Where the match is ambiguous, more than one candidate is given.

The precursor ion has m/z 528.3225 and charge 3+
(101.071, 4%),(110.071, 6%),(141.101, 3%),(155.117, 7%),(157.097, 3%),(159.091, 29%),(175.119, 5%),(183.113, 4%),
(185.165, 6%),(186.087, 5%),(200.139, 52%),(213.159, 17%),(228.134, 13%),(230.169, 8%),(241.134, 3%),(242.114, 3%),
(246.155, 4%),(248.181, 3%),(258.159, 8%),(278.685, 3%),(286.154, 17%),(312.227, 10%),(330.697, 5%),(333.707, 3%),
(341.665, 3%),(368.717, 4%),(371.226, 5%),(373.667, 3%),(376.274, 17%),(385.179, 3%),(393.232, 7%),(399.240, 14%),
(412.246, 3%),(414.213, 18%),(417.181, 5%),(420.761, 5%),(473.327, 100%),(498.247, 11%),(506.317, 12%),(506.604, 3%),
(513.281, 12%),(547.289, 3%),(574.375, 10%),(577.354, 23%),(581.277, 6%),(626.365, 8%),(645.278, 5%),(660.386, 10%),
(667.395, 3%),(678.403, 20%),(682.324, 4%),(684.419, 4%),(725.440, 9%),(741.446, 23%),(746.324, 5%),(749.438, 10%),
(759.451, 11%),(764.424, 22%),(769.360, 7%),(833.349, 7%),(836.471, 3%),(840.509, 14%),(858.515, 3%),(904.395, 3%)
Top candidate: NLWVLVVGQTPK[TMT6plex], 99%
Monoisotopic mass: 1581.9446 Da | Precursor mass error: +0.7 ppm | Share of listed intensity explained: 65% | Backbone bonds with an ion: 9 of 11 | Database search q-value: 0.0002 | Protein: Carboxypeptidase M (Cpm, Q80V42) | Taxon: Mus musculus | Neutral mass: 1581.946 Da | Residues whose order the peaks leave open: N1-L2, G8-Q9
What each peak is: y1+ 376.27; y2+ 473.33; y3+ 574.38; y5+ 759.45; y6+ 858.52; b2+ 228.13; b3+ 414.21; b4+ 513.28; b5+ 626.37; b6+ 725.44; y3-H2O++ 278.69; y4-H2O+ 684.42; y5-H2O+ 741.45; y5-H2O++ 371.23; y6-H2O+ 840.51; y6-H2O++ 420.76; a2+ 200.14; int VG 157.10; int VL-CO 185.17; int GQ 186.09; int VL 213.16; int WV-CO 258.16; int WV 286.15; int VLV 312.23; int LWV 399.24; immonium Q 101.07; immonium W 159.09; tag ion 230.17

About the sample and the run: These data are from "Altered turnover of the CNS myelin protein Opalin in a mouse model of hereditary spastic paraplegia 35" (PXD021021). The sample was prepared from Mus musculus. Sample conditions: material: brain myelin; mixed conditions: wild type and FA2H knockout at 6, 13 and 17 months. Protease: trypsin. Mass spectrometer used: LTQ Orbitrap Velos. Note that fragments of known charge are reported as if singly charged.